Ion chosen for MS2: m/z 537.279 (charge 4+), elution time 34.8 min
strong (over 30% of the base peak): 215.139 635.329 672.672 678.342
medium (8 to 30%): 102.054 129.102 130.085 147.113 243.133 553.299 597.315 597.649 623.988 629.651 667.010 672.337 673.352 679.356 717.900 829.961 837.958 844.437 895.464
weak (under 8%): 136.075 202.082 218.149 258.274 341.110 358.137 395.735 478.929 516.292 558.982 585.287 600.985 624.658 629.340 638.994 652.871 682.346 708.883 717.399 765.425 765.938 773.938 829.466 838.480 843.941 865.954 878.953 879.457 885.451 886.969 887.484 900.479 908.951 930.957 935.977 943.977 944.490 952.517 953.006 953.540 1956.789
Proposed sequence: LENDQIESLRQRFGGGQAK
Conf.: 99%
Also possible: none found
Mods: none; Chemical formula: C90H148N30O31; Monoisotopic mass: 2145.0927 Da; From protein: Methionine--tRNA ligase, cytoplasmic (MARS1, P56192); Protein positions: 805-823; Residues the ladder does not order: I6-E7, S8-G14, G15-Q17
Peak labels: y17(3+) 635.329 | y18(3+) 678.342 | a2 215.139 | b2 243.133 | y16(3+) iso1 597.649 | y1 147.113 | y16(3+) 597.315 | y1-18 129.102 | imm E 102.054 | y16(2+) 895.464 | y15(2+) 837.958 | b14(2+) iso1 844.437 | y1-17 130.085 | y14-17(2+) 765.425 | y2 218.149 | y14(3+) 516.292 | y14(2+) 773.938 | y15(3+) 558.982 | y12(2+) 652.871 | b14(2+) 843.941 | int NDQ 358.137 | y17-17(2+) 943.977 | y16-17(2+) 886.969 | y13-17(2+) 708.883

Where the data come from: Organism: Homo sapiens. Proteins were digested with trypsin. Precursors were fragmented using HCD.